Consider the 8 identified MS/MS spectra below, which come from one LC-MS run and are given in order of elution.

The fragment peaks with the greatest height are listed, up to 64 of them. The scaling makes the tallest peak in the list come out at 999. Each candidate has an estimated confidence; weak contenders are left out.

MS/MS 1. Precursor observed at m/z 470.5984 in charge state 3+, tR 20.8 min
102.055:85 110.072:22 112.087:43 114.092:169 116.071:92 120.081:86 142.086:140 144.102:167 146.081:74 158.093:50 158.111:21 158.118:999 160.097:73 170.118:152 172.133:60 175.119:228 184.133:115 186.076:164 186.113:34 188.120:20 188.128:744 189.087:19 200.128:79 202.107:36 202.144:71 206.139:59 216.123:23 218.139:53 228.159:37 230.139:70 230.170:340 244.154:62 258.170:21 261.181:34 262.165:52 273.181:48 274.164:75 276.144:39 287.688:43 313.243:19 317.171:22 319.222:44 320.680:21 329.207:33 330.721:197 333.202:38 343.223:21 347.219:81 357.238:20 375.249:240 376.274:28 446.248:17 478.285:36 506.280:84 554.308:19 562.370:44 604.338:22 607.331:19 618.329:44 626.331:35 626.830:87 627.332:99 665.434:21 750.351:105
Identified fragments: y1 +R 175.119 | y3++ +K[TMT6plex]Q 330.721 | b2 +[TMT6plex]-FE 506.280 | b4 +ED 750.351 | b5++ +K[TMT6plex] 554.308 | y1-NH3 158.093 | a2 478.285 | a3 607.331 | imm(E) 102.055 | imm(R-NH3) 112.087 | imm(F) 120.081 | cleaved tag 230.170
Best candidate: [TMT6plex]-FEEDK[TMT6plex]QR (fairly high, 90%)
Bonds covered: 4 of 6
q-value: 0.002

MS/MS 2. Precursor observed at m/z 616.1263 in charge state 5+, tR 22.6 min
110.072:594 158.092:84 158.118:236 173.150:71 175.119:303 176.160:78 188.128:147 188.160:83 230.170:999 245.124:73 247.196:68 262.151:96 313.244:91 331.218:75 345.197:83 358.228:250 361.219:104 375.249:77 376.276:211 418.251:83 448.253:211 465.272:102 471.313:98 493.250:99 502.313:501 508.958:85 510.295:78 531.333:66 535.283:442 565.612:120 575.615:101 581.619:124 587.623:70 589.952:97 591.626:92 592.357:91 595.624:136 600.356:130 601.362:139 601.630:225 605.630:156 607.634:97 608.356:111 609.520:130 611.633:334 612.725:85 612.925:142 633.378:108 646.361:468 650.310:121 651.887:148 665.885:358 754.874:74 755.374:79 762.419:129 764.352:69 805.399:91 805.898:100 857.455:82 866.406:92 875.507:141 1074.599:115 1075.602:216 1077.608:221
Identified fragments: y1 +R 175.119 | y2 +S 262.151 | y3 +V 361.219 | y4 +S 448.253 | y5 +S 535.283 | y6 +D 650.310 | y7 +N 764.352 | y11++ 754.874 | y12++ +T 805.399 | b1 +[TMT6plex]-T 331.218 | b2 +S 418.251 | b3 +L 531.333 | b4 +D 646.361 | b5++ +K[TMT6plex] 502.313 | b7++ +PT 601.362 | b8++ +E 665.885 | y1-NH3 158.092 | y2-NH3 245.124 | b7-H2O++ 592.357 | prec-NH3^5 612.725 | imm(H) 110.072 | cleaved tag 230.170 | prec-NH3^5 M+1 612.925 | y11++ M+1 755.374 | y12++ M+1 805.898
Best candidate: [TMT6plex]-TSLDK[TMT6plex]PTEHTK[TMT6plex]EEENDSSVSR (high, 99%)
Bonds covered: 16 of 20
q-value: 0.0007

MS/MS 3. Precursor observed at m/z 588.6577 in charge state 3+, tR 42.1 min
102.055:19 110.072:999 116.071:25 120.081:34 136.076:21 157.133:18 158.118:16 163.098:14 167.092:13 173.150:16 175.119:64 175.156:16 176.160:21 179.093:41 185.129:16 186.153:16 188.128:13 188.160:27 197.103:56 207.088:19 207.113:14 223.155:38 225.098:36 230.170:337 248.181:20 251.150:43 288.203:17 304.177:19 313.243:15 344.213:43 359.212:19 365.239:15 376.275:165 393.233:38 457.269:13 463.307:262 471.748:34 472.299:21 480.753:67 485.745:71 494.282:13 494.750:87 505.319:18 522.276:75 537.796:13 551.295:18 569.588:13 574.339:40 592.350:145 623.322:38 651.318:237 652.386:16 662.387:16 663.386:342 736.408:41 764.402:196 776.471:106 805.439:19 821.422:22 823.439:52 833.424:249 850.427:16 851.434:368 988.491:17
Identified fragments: y1 +K[TMT6plex] 376.275 | y2 +S 463.307 | y3 +E 592.350 | y4 +A 663.386 | y5 +L 776.471 | y6++ +H 457.269 | b1 +[TMT6plex]-Y 393.233 | b2 +E 522.276 | b3 +E 651.318 | b4 +L 764.402 | b5 +S 851.434 | b6 +H 988.491 | b6++ 494.750 | b7++ +L 551.295 | y2-H2O++ 223.155 | y3-H2O 574.339 | b5-H2O 833.424 | b6-H2O++ 485.745 | a1 365.239 | a2 494.282 | a3 623.322 | a4 736.408 | a5 823.439 | LA-CO internal 157.133 | LA internal 185.129 | SH-CO internal 197.103 | SH-H2O internal 207.088 | SH internal 225.098 | HL internal 251.150 | imm(E) 102.055 | imm(H) 110.072 | imm(Y) 136.076 | cleaved tag 230.170
Best candidate: [TMT6plex]-YEELSHLAESK[TMT6plex] (high, 99%)
Bonds covered: 10 of 10
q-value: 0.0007

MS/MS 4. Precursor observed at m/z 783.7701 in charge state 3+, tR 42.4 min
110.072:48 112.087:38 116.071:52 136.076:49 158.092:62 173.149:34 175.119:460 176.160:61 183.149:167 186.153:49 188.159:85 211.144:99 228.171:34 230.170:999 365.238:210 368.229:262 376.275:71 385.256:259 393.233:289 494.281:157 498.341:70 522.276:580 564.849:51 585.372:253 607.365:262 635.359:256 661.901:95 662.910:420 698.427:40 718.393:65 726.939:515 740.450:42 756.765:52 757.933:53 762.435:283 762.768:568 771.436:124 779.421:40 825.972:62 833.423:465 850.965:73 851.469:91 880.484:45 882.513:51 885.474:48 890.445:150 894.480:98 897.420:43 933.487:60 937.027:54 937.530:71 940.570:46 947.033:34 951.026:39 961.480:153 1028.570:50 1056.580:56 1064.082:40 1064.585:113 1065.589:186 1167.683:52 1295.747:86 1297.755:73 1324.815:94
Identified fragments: y1 +R 175.119 | y3 +PI 385.256 | y4 +I 498.341 | y5 +S 585.372 | y7 +GE 771.436 | y8++ +K[TMT6plex] 564.849 | y10 +PV 1324.815 | y10++ 662.910 | y11++ +A 698.427 | y12++ +G 726.939 | b1 +[TMT6plex]-Y 393.233 | b2 +E 522.276 | b3 +I 635.359 | b5 +M[Oxidation]D 897.420 | y1-NH3 158.092 | y3-NH3 368.229 | b4-CH4SO 718.393 | b5-CH4SO 833.423 | b6-CH4SO 890.445 | b7-CH4SO 961.480 | a1 365.238 | a2 494.281 | a3 607.365 | prec-CH4SO+++ 762.435 | IP-CO internal 183.149 | IP internal 211.144 | PVK[TMT6plex]GE internal 740.450 | imm(R-NH3) 112.087 | imm(Y) 136.076 | cleaved tag 230.170 | prec-CH4SO+++ M+1 762.768
Best candidate: [TMT6plex]-YEIM[Oxidation]DGAPVK[TMT6plex]GESIPIR (high, 99%)
Bonds covered: 12 of 16
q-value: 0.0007

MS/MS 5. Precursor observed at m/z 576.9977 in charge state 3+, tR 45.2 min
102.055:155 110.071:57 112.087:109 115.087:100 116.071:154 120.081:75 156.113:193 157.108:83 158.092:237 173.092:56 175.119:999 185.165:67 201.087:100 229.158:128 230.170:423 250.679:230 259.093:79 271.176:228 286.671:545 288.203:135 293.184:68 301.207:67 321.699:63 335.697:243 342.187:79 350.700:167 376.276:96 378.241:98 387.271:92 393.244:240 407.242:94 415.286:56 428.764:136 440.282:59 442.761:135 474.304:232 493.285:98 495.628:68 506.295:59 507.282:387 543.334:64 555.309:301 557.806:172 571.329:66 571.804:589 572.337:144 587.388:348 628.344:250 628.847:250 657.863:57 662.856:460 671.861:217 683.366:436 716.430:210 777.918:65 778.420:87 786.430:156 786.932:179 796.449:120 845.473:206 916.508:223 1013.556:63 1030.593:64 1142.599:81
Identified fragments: y1 +R 175.119 | y2 +L 288.203 | y3 +V 387.271 | y4 +S 474.304 | y5 +L 587.388 | y6 +E 716.430 | y7 +E 845.473 | y8 +A 916.508 | b1 +[TMT6plex]-A 301.207 | b2++ +R 229.158 | b3 +D 572.337 | b3++ 286.671 | b4++ +Q 350.700 | b5++ +L 407.242 | b6++ +A 442.761 | b7 +E 1013.556 | b7++ 507.282 | b8 +E 1142.599 | b8++ 571.804 | b9++ +L 628.344 | b10++ +S 671.861 | y1-H2O 157.108 | y1-NH3 158.092 | y2-NH3 271.176 | y9-H2O++ 506.295 | b2-NH3 440.282 | b3-NH3 555.309 | b4-NH3 683.366 | b4-NH3++ 342.187 | b5-NH3 796.449 | b10-H2O++ 662.856 | AE-CO internal 173.092 | AE internal 201.087 | EE internal 259.093 | imm(E) 102.055 | imm(R-NH3) 112.087 | cleaved tag 230.170 | b9++ M+1 628.847
Best candidate: [TMT6plex]-ARDQLAEELSVLR (high, 99%)
Bonds covered: 12 of 12
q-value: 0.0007

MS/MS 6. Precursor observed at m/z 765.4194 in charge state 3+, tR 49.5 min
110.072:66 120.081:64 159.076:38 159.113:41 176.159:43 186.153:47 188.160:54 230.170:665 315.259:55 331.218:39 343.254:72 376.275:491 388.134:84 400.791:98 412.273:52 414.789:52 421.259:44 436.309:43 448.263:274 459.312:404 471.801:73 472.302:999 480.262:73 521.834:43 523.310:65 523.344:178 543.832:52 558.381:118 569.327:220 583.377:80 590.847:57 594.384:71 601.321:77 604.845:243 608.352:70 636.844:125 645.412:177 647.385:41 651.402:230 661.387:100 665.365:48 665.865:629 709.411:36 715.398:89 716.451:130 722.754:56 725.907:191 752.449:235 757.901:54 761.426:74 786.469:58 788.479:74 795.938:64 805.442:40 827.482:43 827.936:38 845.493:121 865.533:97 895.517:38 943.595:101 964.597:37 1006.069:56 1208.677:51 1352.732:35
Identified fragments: y1 +K[TMT6plex] 376.275 | y2 +M[Oxidation] 523.310 | y4 +SV 709.411 | b1 +[TMT6plex]-T 331.218 | b6++ 480.262 | b8++ +IE 601.321 | b9++ +A 636.844 | b11++ +IE 757.901 | y2-CH4SO 459.312 | y3-CH4SO 558.381 | y4-CH4SO 645.412 | y5-CH4SO 716.451 | y6-CH4SO 845.493 | b3-NH3 583.377 | b6-CH4SO 895.517 | b9-CH4SO 1208.677 | b13-H2O++ 827.936 | cleaved tag 230.170
Best candidate: [TMT6plex]-TIRPM[Oxidation]DIEAIEASVM[Oxidation]K[TMT6plex] (fairly high, 90%)
Bonds covered: 8 of 15
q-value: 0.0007

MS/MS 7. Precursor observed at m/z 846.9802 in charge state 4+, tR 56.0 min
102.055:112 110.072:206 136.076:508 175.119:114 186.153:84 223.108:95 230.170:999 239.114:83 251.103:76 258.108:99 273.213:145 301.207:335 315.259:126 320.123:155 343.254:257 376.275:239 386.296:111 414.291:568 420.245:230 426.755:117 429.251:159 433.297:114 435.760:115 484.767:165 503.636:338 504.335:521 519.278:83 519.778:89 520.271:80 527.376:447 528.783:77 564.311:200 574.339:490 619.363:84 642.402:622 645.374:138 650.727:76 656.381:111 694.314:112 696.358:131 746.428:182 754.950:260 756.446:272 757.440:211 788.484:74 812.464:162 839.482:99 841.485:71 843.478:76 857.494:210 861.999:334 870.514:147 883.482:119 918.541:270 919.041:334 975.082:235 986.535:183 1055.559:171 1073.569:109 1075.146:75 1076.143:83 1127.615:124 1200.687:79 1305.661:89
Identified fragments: y1 +K[TMT6plex] 376.275 | y2 +G 433.297 | y3 +A 504.335 | y4 +D 619.363 | y9++ 754.950 | y9+++ 503.636 | y10++ +D 812.464 | y11++ +V 861.999 | y12++ +I 918.541 | y13++ +L 975.082 | y15++ +SL 1075.146 | y18+++ +ESY 843.478 | b1 +[TMT6plex]-A 301.207 | b2 +I 414.291 | b3 +I 527.376 | b4 +D 642.402 | b5 +N 756.446 | b6 +T 857.494 | b7 +E 986.535 | b8 +S 1073.569 | b6-H2O 839.482 | b8-H2O 1055.559 | b10-H2O 1305.661 | a1 273.213 | a2 386.296 | SY-CO internal 223.108 | SY internal 251.103 | imm(E) 102.055 | imm(Y) 136.076 | cleaved tag 230.170 | y12++ M+1 919.041
Best candidate: [TMT6plex]-AIIDNTESYSLLIVDK[TMT6plex]VNRYDAGK[TMT6plex] (high, 99%)
Bonds covered: 18 of 23
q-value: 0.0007

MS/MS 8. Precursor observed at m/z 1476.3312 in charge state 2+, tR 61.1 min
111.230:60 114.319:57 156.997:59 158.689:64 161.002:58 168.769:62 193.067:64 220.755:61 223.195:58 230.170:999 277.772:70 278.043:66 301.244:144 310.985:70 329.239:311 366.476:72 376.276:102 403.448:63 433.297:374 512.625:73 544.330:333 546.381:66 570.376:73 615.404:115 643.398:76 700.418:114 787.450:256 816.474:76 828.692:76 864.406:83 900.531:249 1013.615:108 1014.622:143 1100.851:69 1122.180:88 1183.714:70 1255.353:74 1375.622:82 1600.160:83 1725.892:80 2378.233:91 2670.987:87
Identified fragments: y1 +K[TMT6plex] 376.276 | y2 +G 433.297 | y3 +L 546.381 | b1 +[TMT6plex]-V 329.239 | b3 +TN 544.330 | b4 +V 643.398 | b5 +G 700.418 | b6 +S 787.450 | b7 +L 900.531 | b8 +L 1013.615 | a1 301.244 | a4 615.404 | cleaved tag 230.170
Best candidate: [TMT6plex]-VTNVGSLLLTPQENESLFSFLGK[TMT6plex] (fairly high, 90%)
Bonds covered: 10 of 22
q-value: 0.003

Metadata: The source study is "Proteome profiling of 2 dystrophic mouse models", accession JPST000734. Biological source: Mus musculus. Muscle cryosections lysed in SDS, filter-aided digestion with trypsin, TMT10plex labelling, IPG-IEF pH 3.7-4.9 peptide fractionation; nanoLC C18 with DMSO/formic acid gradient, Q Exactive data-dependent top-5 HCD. Sample conditions: strain: C57BL/6 background; material: tibialis anterior muscle; health: mixed: healthy and Duchenne muscular dystrophy models; multiplexed genotypes: wild type, mdx, mdx52 (3 mice each); fraction: IEF fraction 59. Proteins were subjected to digestion with trypsin. The spectra come from Q Exactive, and fragmentation was by HCD.